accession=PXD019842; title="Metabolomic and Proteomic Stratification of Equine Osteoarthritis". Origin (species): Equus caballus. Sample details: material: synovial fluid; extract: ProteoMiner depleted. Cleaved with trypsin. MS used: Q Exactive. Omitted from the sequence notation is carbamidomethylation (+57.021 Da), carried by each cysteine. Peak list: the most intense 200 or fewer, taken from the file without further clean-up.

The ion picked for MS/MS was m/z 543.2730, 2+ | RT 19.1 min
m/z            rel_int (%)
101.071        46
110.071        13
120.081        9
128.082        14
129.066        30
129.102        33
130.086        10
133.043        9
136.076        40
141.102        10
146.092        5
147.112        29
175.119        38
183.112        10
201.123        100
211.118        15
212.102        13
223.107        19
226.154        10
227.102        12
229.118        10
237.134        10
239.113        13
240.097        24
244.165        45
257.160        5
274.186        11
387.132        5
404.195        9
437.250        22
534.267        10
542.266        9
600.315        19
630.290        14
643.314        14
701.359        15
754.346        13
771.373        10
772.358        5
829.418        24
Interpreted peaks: 101.071 -> a(1); 136.076 -> imm Y; 175.119 -> y(1); 239.113 -> b(2)-H2O; 240.097 -> b(2)-NH3; 257.160 -> y(2)-NH3; 274.186 -> y(2); 437.250 -> y(3); 534.267 -> prec-H2O^2; 600.315 -> y(4); 701.359 -> y(5); 829.418 -> y(6)
Rank 1: QQQTYYVR - very strong
PTMs: none
Chemical formula: C48H72N14O15
Calculated mass: 1084.5302 Da
Error: +1.2 ppm
Share of listed intensity explained: 35%
Backbone bonds with an ion: 6 of 7
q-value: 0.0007
Protein match: Perilipin 3 (PLIN3, A0A9L0SRM1)
Residues: 337-344
Species: Equus caballus
Order taken from the database: none